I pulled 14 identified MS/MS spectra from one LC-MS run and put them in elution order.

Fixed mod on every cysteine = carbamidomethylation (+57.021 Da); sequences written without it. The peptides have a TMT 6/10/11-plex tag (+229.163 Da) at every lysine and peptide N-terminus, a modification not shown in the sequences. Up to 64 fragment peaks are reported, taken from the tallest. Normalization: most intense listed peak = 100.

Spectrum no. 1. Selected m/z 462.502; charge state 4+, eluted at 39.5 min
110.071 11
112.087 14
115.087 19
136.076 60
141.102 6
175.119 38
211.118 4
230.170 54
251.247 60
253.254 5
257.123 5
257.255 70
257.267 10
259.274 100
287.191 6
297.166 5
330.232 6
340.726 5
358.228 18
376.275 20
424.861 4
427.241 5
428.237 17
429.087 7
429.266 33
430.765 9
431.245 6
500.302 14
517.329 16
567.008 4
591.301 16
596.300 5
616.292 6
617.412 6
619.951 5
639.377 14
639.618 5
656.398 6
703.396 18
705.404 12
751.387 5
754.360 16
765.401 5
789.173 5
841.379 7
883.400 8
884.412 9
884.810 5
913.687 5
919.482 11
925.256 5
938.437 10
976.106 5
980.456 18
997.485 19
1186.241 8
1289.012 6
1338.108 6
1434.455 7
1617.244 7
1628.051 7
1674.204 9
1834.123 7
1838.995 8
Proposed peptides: {"GAAARPPPEYYNRR": "99%"}
Mods: only the fixed ones
Calculated mass: 1845.9801 Da
Intensity explained: 39%
Stretches of unproven order: P8-R13
Marked peaks: [(112.087, "R-NH3 immonium"), (136.076, "Y immonium"), (175.119, "y1+"), (230.170, "cleaved tag"), (287.191, "b1+"), (330.232, "a2+"), (358.228, "b2+"), (428.237, "y3-NH3+"), (429.266, "b3+"), (500.302, "b4+"), (591.301, "y4-NH3+"), (596.300, "y9++"), (639.377, "b5-NH3+"), (656.398, "b5+"), (754.360, "y5-NH3+"), (883.400, "y6-NH3+"), (980.456, "y7-NH3+"), (997.485, "y7+")]

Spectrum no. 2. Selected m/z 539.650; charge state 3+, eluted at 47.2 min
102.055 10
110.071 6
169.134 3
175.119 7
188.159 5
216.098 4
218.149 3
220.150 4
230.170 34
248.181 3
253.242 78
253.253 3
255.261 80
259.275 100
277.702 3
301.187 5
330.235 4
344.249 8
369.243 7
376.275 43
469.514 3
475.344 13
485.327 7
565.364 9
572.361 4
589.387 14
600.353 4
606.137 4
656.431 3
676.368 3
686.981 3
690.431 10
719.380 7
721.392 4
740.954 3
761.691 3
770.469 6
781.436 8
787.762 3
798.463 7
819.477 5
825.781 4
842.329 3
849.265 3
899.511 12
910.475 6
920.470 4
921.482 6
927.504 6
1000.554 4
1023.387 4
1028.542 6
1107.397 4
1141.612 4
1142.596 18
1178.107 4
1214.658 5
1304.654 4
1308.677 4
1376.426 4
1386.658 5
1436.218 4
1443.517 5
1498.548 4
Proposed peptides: {"RPVSEETNVK": "99%"}
Mods: only the fixed ones
Calculated mass: 1615.9299 Da
Intensity explained: 33%
Stretches of unproven order: R1-E5
Marked peaks: [(102.055, "E immonium"), (230.170, "cleaved tag"), (376.275, "y1+"), (475.344, "y2+"), (565.364, "b3-NH3+"), (572.361, "y3-NH3+"), (589.387, "y3+"), (690.431, "y4+"), (770.469, "a5+"), (781.436, "b5-NH3+"), (798.463, "b5+"), (819.477, "y5+"), (899.511, "a6+"), (910.475, "b6-NH3+"), (927.504, "b6+"), (1000.554, "a7+"), (1028.542, "b7+"), (1142.596, "b8+"), (1214.658, "y9-NH3+")]

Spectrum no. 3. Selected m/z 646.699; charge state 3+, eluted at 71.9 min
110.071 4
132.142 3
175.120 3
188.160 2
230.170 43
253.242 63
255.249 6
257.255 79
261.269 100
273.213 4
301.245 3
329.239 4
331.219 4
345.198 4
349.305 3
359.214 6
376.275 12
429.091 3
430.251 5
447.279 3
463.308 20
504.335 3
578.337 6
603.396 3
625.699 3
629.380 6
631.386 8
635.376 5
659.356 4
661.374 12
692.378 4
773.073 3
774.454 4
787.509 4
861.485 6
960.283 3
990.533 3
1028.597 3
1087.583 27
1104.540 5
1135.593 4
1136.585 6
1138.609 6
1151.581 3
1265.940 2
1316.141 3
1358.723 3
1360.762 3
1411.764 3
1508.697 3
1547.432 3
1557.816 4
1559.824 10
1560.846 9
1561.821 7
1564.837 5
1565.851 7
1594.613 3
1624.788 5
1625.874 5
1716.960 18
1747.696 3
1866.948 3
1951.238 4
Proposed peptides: {"EAKPESLM(ox)DSK": "90%"}
Mods: oxidation on M8
Calculated mass: 1937.0748 Da
Intensity explained: 26%
Stretches of unproven order: P4-M8
Marked peaks: [(230.170, "cleaved tag"), (331.219, "a1+"), (359.214, "b1+"), (376.275, "y1+"), (430.251, "b2+"), (463.308, "y2+"), (578.337, "y3+"), (661.374, "y4-CH4SO+"), (774.454, "y5-CH4SO+"), (787.509, "b3+"), (861.485, "y6-CH4SO+"), (990.533, "y7-CH4SO+"), (1087.583, "y8-CH4SO+"), (1151.581, "y8+"), (1360.762, "b8+")]

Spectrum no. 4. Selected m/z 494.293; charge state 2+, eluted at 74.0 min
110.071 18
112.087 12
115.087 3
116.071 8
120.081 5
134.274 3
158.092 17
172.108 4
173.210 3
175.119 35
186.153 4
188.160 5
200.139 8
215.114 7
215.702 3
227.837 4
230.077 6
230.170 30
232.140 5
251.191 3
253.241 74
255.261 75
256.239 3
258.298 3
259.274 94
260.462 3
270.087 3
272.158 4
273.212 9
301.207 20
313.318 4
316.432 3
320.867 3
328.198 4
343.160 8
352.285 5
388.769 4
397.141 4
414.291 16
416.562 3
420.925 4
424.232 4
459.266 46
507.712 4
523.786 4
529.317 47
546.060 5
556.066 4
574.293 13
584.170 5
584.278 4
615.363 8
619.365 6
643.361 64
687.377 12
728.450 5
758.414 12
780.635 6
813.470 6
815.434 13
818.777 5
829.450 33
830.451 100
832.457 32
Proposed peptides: {"ALDNLGR": "95%"}
Mods: only the fixed ones
Calculated mass: 986.5712 Da
Intensity explained: 37%
Stretches of unproven order: none
Marked peaks: [(112.087, "R-NH3 immonium"), (158.092, "y1-NH3+"), (175.119, "y1+"), (215.114, "y2-NH3+"), (230.170, "cleaved tag"), (232.140, "y2+"), (273.212, "a1+"), (301.207, "b1+"), (328.198, "y3-NH3+"), (343.160, "int LDN"), (414.291, "b2+"), (459.266, "y4+"), (529.317, "b3+"), (574.293, "y5+"), (615.363, "a4+"), (643.361, "b4+"), (687.377, "y6+"), (813.470, "b6+")]

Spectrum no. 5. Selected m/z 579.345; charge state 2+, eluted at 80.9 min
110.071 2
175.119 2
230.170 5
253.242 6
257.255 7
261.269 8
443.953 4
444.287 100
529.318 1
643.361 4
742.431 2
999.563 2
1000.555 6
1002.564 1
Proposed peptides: {"AEVNVLQR": "90%"}
Mods: only the fixed ones
Calculated mass: 1156.6767 Da
Intensity explained: 9%
Stretches of unproven order: A1-V3, L6-Q7
Marked peaks: [(175.119, "y1+"), (230.170, "cleaved tag"), (529.318, "b3+"), (643.361, "b4+"), (742.431, "b5+")]

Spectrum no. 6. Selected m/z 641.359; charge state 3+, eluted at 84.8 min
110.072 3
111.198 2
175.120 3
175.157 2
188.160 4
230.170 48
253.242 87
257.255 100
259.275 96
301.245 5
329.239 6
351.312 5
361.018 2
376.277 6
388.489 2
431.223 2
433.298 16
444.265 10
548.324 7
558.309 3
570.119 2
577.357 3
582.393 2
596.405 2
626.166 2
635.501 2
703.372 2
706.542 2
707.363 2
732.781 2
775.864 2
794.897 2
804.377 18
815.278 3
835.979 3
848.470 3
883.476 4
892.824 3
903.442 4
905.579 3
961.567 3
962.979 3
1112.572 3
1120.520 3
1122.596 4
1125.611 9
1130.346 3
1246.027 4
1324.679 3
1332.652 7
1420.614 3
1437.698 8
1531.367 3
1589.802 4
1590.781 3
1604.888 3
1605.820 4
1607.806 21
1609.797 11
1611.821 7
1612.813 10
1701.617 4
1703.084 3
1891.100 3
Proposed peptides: {"VDNMDVNKDGK": "90%"}
Mods: only the fixed ones
Calculated mass: 1921.0547 Da
Intensity explained: 21%
Stretches of unproven order: M4-D5
Marked peaks: [(230.170, "cleaved tag"), (301.245, "a1+"), (329.239, "b1+"), (376.277, "y1+"), (433.298, "y2+"), (444.265, "b2+"), (548.324, "y3+"), (558.309, "b3+"), (804.377, "b5+"), (903.442, "b6+"), (905.579, "y4+")]

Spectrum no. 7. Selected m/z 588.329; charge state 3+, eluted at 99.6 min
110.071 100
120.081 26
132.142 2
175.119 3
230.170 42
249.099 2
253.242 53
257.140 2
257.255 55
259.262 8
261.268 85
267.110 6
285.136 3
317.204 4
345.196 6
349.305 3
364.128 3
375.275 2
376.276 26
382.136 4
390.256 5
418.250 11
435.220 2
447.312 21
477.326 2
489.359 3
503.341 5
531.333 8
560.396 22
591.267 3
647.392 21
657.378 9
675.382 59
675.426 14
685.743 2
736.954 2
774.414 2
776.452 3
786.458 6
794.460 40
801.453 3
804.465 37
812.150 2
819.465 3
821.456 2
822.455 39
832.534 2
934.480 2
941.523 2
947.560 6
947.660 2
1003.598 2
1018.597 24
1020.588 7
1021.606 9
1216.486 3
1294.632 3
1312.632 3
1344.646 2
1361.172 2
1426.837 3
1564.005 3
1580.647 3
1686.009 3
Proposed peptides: {"STIGSFHEDLAK": "99%"}
Mods: only the fixed ones
Calculated mass: 1761.9667 Da
Intensity explained: 61%
Stretches of unproven order: G4-S5
Marked peaks: [(110.071, "H immonium"), (120.081, "F immonium"), (230.170, "cleaved tag"), (249.099, "int HE-H2O"), (257.140, "int FH-CO"), (267.110, "int HE"), (285.136, "int FH"), (317.204, "b1+"), (364.128, "int HED-H2O"), (376.276, "y1+"), (382.136, "int HED"), (390.256, "a2+"), (418.250, "b2+"), (447.312, "y2+"), (503.341, "a3+"), (531.333, "b3+"), (560.396, "y3+"), (647.392, "a5+"), (657.378, "b5-H2O+"), (675.382, "b5+"), (675.426, "y4+"), (786.458, "y5-H2O+"), (794.460, "a6+"), (804.465, "y5+"), (822.455, "b6+"), (941.523, "y6+")]

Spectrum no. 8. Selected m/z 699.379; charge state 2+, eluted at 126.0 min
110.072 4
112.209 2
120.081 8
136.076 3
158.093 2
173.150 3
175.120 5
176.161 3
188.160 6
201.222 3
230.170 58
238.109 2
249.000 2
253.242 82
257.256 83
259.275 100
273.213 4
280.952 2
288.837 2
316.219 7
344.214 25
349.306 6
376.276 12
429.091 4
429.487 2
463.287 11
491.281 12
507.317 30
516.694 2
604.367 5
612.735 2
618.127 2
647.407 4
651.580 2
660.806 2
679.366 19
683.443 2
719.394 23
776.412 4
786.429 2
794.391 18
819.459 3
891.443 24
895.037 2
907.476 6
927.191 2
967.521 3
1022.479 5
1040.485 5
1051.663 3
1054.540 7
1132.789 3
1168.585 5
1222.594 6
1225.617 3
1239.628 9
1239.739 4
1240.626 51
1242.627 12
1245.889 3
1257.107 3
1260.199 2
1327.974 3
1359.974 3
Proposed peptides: {"NFLDGDMK": "99%"}
Mods: only the fixed ones
Calculated mass: 1396.7426 Da
Intensity explained: 37%
Stretches of unproven order: none
Marked peaks: [(120.081, "F immonium"), (230.170, "cleaved tag"), (316.219, "a1+"), (344.214, "b1+"), (376.276, "y1+"), (463.287, "a2+"), (491.281, "b2+"), (507.317, "y2+"), (604.367, "b3+"), (679.366, "y4+"), (719.394, "b4+"), (776.412, "b5+"), (794.391, "y5+"), (891.443, "b6+"), (907.476, "y6+"), (1022.479, "b7+"), (1054.540, "y7+")]

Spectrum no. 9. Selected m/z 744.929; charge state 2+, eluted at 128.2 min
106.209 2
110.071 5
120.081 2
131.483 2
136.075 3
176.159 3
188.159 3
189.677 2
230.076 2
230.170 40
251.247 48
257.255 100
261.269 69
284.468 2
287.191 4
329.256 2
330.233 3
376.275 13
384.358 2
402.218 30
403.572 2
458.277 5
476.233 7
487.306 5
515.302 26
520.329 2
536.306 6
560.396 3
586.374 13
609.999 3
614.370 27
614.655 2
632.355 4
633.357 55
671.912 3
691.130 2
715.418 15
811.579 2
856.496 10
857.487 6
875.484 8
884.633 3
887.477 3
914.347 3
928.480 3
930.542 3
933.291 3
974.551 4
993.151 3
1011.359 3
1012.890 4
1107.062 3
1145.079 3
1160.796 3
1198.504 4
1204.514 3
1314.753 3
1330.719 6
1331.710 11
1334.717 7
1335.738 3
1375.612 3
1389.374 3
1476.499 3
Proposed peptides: {"GDLVELPCK": "99%"}
Mods: only the fixed ones
Calculated mass: 1487.8423 Da
Intensity explained: 38%
Stretches of unproven order: E5-L6
Marked peaks: [(230.170, "cleaved tag"), (287.191, "b1+"), (376.275, "y1+"), (402.218, "b2+"), (487.306, "a3+"), (515.302, "b3+"), (536.306, "y2+"), (586.374, "a4+"), (614.370, "b4+"), (633.357, "y3+"), (856.496, "b6+"), (875.484, "y5+"), (974.551, "y6+")]

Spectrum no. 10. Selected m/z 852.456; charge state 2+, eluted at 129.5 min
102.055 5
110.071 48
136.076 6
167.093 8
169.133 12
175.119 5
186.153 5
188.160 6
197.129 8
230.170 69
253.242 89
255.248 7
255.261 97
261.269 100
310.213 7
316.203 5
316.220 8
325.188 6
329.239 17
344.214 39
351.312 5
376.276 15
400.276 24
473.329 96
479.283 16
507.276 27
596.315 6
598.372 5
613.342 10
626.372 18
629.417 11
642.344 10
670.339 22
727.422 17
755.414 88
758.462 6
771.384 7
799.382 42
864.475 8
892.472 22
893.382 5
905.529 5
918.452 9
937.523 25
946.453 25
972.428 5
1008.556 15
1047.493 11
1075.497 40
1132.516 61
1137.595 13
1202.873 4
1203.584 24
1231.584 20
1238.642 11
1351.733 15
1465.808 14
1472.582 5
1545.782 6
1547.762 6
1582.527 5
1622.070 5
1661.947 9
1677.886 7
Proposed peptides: {"NYYEFEGVPK": "99%"}
Mods: only the fixed ones
Calculated mass: 1702.8972 Da
Intensity explained: 43%
Stretches of unproven order: none
Marked peaks: [(102.055, "E immonium"), (136.076, "Y immonium"), (230.170, "cleaved tag"), (316.220, "a1+"), (344.214, "b1+"), (376.276, "y1+"), (473.329, "y2+"), (479.283, "a2+"), (507.276, "b2+"), (629.417, "y4+"), (642.344, "a3+"), (670.339, "b3+"), (758.462, "y5+"), (771.384, "a4+"), (799.382, "b4+"), (905.529, "y6+"), (918.452, "a5+"), (946.453, "b5+"), (1047.493, "a6+"), (1075.497, "b6+"), (1132.516, "b7+"), (1203.584, "a8+"), (1231.584, "b8+")]

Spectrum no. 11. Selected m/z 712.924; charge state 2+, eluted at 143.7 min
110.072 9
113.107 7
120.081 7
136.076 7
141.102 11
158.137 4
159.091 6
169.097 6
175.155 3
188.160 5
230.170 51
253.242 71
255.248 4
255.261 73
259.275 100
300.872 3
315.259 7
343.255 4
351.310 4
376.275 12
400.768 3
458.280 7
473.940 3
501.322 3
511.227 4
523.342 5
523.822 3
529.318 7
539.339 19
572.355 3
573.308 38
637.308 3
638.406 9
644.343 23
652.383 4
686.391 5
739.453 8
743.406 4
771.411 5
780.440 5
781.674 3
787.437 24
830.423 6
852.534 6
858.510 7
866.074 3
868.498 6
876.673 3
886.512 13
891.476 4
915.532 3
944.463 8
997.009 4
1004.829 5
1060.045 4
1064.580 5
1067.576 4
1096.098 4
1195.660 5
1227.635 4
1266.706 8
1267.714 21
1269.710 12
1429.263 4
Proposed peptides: {"LDDLTVYK": "99%"}
Mods: only the fixed ones
Calculated mass: 1423.8328 Da
Intensity explained: 32%
Stretches of unproven order: none
Marked peaks: [(136.076, "Y immonium"), (230.170, "cleaved tag"), (315.259, "a1+"), (343.255, "b1+"), (376.275, "y1+"), (458.280, "b2+"), (539.339, "y2+"), (573.308, "b3+"), (638.406, "y3+"), (686.391, "b4+"), (739.453, "y4+"), (787.437, "b5+"), (852.534, "y5+"), (858.510, "a6+"), (868.498, "b6-H2O+"), (886.512, "b6+"), (1064.580, "y7-H2O+")]

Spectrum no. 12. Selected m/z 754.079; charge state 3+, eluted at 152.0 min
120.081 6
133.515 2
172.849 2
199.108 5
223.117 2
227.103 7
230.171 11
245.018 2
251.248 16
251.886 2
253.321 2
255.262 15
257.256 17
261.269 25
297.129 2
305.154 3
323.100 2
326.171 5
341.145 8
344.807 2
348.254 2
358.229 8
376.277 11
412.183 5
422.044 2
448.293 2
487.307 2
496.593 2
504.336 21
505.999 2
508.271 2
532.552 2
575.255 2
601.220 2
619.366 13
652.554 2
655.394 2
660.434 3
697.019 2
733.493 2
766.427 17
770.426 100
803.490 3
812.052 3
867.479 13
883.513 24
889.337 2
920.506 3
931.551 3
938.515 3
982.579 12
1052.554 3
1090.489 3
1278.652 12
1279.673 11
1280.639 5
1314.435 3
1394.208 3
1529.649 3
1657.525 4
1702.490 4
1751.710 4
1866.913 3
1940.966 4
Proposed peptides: {"QSPIDIVPENATFDQK": "99%"}
Mods: only the fixed ones
Calculated mass: 2259.2153 Da
Intensity explained: 61%
Stretches of unproven order: S2-I4, P8-E9
Marked peaks: [(120.081, "F immonium"), (199.108, "int PE-CO"), (227.103, "int PE"), (230.171, "cleaved tag"), (326.171, "int PID"), (341.145, "int PEN"), (358.229, "b1+"), (376.277, "y1+"), (412.183, "int PENA"), (487.307, "y2-NH3+"), (504.336, "y2+"), (619.366, "y3+"), (655.394, "b4+"), (766.427, "y4+"), (770.426, "b5+"), (867.479, "y5+"), (883.513, "b6+"), (920.506, "y6-H2O+"), (938.515, "y6+"), (982.579, "b7+"), (1052.554, "y7+"), (1278.652, "y9+")]

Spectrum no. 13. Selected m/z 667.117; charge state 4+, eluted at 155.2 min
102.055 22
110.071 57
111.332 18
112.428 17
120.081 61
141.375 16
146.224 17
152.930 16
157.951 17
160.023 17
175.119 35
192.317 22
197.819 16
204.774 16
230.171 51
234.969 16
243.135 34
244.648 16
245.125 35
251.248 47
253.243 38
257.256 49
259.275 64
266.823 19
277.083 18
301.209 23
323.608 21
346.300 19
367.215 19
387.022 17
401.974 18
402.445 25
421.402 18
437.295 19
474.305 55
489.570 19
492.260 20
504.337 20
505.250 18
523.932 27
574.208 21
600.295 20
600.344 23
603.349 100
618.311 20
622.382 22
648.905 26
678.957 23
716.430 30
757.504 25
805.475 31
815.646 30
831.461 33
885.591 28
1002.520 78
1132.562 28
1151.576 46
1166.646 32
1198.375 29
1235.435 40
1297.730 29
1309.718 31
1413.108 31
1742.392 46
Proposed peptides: {"ASTAKDEFLLEGNDIELVSR": "90%"}
Mods: only the fixed ones
Calculated mass: 2664.4376 Da
Intensity explained: 28%
Stretches of unproven order: S2-E11, G12-N13, L17-S19
Marked peaks: [(102.055, "E immonium"), (120.081, "F immonium"), (175.119, "y1+"), (230.171, "cleaved tag"), (245.125, "y2-NH3+"), (301.209, "b1+"), (474.305, "y4+"), (603.349, "y5+"), (716.430, "y6+"), (831.461, "y7+"), (1002.520, "y9+")]

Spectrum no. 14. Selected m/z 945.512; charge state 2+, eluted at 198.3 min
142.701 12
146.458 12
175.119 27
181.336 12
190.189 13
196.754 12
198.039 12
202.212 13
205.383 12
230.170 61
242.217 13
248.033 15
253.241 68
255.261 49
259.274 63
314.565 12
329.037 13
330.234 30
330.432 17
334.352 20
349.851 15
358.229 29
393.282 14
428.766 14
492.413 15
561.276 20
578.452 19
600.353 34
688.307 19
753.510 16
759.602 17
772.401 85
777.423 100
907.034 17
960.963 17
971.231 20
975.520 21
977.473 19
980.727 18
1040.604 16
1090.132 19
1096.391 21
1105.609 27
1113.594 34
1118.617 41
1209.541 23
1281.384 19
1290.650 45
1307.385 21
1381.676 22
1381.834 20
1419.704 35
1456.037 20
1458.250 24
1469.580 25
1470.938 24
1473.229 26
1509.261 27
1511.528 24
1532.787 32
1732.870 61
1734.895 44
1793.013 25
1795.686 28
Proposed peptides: {"QLEGDILDVNEIFR": "90%"}
Mods: only the fixed ones
Calculated mass: 1889.0097 Da
Intensity explained: 30%
Stretches of unproven order: G4-D5, I6-D8, V9-F13
Marked peaks: [(175.119, "y1+"), (230.170, "cleaved tag"), (330.234, "a1+"), (358.229, "b1+"), (600.353, "b3+"), (772.401, "b5+"), (777.423, "y6+"), (1113.594, "b8+"), (1118.617, "y9+"), (1419.704, "y12+"), (1532.787, "y13+")]

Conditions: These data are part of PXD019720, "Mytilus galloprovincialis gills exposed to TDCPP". The sample was prepared from Mytilus galloprovincialis. Recorded for this sample: run type: fraction series; material: gills; mixed conditions: control, solvent control (acetone) and TDCPP 10 µg/L at 7 and 28 days; extract: high pH reversed-phase peptide fraction; fraction: fraction 4. enzyme=trypsin. The mass spectrometer used for acquisition was LTQ Orbitrap Elite.